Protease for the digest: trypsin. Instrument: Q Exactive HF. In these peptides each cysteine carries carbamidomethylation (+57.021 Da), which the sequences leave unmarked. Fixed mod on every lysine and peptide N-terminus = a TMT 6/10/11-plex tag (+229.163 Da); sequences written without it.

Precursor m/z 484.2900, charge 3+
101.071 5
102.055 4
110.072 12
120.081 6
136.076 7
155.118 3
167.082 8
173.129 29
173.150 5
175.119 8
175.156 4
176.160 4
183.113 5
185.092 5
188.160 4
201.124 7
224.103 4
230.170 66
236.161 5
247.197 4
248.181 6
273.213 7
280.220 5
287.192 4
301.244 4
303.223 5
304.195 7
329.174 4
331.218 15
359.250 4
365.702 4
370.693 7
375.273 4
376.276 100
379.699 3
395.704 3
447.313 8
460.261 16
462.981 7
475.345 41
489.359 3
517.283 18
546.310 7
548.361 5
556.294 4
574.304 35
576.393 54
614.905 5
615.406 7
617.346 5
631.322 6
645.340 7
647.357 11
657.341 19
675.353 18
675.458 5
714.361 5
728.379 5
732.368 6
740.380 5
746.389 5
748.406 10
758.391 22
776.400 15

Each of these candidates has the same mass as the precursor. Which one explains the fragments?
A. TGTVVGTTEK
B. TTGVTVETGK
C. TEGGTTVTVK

Answer: C (TEGGTTVTVK). Tally of matched b and y ions: 2 for A, 2 for B and 10 for C.

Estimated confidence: confident, 99%
Fragment assignments: y1 = 376.276; y2 = 475.345; y3 = 576.393; y4 = 675.458; b1 = 331.218; b2 = 460.261; b3 = 517.283; b4 = 574.304; b5 = 675.353; b6 = 776.400; y1-NH3 = 359.250; b4-H2O = 556.294; b5-H2O = 657.341; b6-H2O = 758.391; a1 = 303.223; a4 = 546.310; a5 = 647.357; a6 = 748.406; TV-CO internal = 173.129; TV-H2O internal = 183.113; TV internal = 201.124; immonium E = 102.055; tag ion = 230.170